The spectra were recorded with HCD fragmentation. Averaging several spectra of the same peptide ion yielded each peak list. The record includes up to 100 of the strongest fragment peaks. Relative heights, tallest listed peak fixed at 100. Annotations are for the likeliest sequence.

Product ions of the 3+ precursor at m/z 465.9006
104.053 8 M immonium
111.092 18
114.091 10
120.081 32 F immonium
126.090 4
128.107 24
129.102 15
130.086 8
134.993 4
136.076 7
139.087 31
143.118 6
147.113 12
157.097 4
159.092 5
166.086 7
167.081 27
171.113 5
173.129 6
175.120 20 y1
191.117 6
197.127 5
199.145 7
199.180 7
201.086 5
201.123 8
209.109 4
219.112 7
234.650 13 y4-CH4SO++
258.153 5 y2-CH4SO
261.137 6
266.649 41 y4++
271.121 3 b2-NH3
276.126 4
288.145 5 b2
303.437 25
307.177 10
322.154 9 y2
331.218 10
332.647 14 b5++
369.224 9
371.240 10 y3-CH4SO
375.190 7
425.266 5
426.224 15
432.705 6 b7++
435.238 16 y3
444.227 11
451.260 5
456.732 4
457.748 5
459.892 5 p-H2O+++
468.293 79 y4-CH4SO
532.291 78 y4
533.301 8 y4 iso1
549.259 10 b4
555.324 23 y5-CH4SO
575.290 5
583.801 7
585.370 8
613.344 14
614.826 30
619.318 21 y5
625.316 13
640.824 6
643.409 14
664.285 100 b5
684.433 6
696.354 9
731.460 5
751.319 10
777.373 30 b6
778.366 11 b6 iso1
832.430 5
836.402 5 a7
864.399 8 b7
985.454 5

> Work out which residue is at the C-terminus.
Arginine [R].

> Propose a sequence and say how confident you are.
MRNFDLSPLM[+15.9949]R 99%

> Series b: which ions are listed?
b2, b4, b5, b6 and b7.